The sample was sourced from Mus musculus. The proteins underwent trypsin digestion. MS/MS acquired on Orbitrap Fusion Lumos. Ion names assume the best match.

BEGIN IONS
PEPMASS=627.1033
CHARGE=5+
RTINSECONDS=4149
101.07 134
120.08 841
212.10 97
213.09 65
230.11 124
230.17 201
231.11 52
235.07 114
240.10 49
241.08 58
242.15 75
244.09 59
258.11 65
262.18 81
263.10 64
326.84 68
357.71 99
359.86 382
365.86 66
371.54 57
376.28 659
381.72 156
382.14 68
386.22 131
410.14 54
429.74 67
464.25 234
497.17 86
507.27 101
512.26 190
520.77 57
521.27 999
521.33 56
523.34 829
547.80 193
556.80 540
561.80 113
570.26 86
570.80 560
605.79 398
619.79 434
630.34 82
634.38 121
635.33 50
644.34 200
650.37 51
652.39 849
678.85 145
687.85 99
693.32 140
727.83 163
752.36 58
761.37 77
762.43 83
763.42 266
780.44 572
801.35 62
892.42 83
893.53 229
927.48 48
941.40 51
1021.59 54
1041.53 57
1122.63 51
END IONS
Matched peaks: 376.28 = y1 +K(tmt), 523.34 = y2 +F, 262.18 = y2²⁺, 652.39 = y3 +E, 780.44 = y4 +Q, 893.53 = y5 +I, 1021.59 = y6 +Q, 1122.63 = y7 +T, 357.71 = b5²⁺, 386.22 = b6²⁺ +G, 429.74 = b7²⁺ +S, 570.26 = b9²⁺ +S(ph)N, 619.79 = b10²⁺ +V, 693.32 = b11²⁺ +F, 941.40 = b15²⁺, 634.38 = y3-H2O, 762.43 = y4-H2O, 763.42 = y4-NH3, 381.72 = y4-H2O²⁺, 927.48 = b8-H3PO4, 464.25 = b8-H3PO4²⁺, 1041.53 = b9-H3PO4, 521.27 = b9-H3PO4²⁺, 570.80 = b10-H3PO4²⁺, 644.34 = b11-H3PO4²⁺, 687.85 = b12-H3PO4²⁺, 727.83 = b12-H2O²⁺, 761.37 = b13-H3PO4²⁺, 801.35 = b13-H2O²⁺, 892.42 = b15-H3PO4²⁺, 212.10 = internal QT-H2O, 230.11 = internal QT, 235.07 = internal SM(ox), 240.10 = internal QE-H2O, 242.15 = internal QI, 244.09 = internal DQ, 258.11 = internal QE, 263.10 = internal FD, 382.14 = internal FSM(ox), 410.14 = internal M(ox)FD, 497.17 = internal SM(ox)FD, 101.07 = immonium Q, 120.08 = immonium F, 230.17 = cleaved tag
Likeliest peptide: (tmt)-RAGAEGSS(ph)NVFSM(ox)FDQTQIQEFK(tmt)
Match probability: 0.85
Also possible: (tmt)-RAGAEGS(ph)SNVFSM(ox)FDQTQIQEFK(tmt) (prob. 0.15)
Same sequence; the site is what is uncertain.
Modifications: a TMT 6/10/11-plex tag on the N-terminus, phosphorylation on S8, oxidation on M13 and a TMT 6/10/11-plex tag on K23; Molecular formula: C127[13C]8H210N33[15N]2O46PS; Theoretical neutral mass: 3130.4837 Da; Precursor error: -1.1 ppm; Intensity explained: 77%; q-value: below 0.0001; Source protein: Myosin regulatory light chain 11 (Myl11, P97457); Location: 9-31; Species: Mus musculus; Precursor neutral mass: 3130.480 Da; Residues the ladder does not order: R1-E5, S8-N9, S12-D15